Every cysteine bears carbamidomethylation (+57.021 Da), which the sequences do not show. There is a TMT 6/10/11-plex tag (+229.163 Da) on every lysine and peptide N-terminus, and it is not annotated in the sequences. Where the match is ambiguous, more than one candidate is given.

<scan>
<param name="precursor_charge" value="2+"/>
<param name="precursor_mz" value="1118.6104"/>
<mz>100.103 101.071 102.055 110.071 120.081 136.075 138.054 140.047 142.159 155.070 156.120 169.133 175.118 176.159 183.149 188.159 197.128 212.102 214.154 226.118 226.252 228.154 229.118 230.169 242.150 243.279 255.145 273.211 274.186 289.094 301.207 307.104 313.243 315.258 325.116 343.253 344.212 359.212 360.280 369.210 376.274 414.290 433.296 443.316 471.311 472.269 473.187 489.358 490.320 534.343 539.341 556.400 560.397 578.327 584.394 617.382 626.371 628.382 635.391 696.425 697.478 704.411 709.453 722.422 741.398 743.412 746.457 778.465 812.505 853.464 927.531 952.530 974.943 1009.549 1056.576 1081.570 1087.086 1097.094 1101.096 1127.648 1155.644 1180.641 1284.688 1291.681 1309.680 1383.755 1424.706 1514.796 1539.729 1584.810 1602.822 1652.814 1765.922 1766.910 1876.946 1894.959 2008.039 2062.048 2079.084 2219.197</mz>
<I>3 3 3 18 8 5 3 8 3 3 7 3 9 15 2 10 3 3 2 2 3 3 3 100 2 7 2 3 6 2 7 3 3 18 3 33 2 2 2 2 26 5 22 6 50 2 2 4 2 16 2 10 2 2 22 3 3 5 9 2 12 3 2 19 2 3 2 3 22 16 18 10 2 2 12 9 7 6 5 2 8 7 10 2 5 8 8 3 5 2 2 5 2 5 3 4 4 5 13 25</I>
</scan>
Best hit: LQILDDEVEVMSTTGK
Probability: 0.99
PTMs: only the fixed ones
Monoisotopic mass: 2235.2074 Da
Precursor mass error: -0.5 ppm
Bonds covered: 15 of 15
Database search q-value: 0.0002
Protein: Globin domain-containing protein (NEMVEDRAFT_v1g139214, A7SZJ5)
Residues: 375-390
Fragment matches:
- y1, 376.274
- y2, 433.296
- y3, 534.343
- y4, 635.391
- y5, 722.422
- y6, 853.464
- y7, 952.530
- y8, 1081.570
- y9, 1180.641
- y10, 1309.680
- y11, 1424.706
- y12, 1539.729
- y13, 1652.814
- b1, 343.253
- b2, 471.311
- b3, 584.394
- b4, 697.478
- b5, 812.505
- b6, 927.531
- b7, 1056.576
- b8, 1155.644
- b9, 1284.688
- b10, 1383.755
- b11, 1514.796
- y4-H2O, 617.382
- y5-H2O, 704.411
- y10-H2O, 1291.681
- y15-NH3, 1876.946
- b12-NH3, 1584.810
- a1, 315.258
- a2, 443.316
- a3, 556.400
- a8, 1127.648
- internal-QI-CO, 214.154
- internal-LD, 229.118
- internal-QI, 242.150
- internal-LDDE, 473.187
- immonium Q, 101.071
- immonium E, 102.055
- intact tag, 230.169

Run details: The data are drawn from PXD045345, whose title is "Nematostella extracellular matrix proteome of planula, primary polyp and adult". Material from Nematostella vectensis was analysed. Experimental condition: material: decellularized mesoglea (extracellular matrix). Cleavage enzyme: trypsin. Measurements were performed with Q Exactive as the instrument.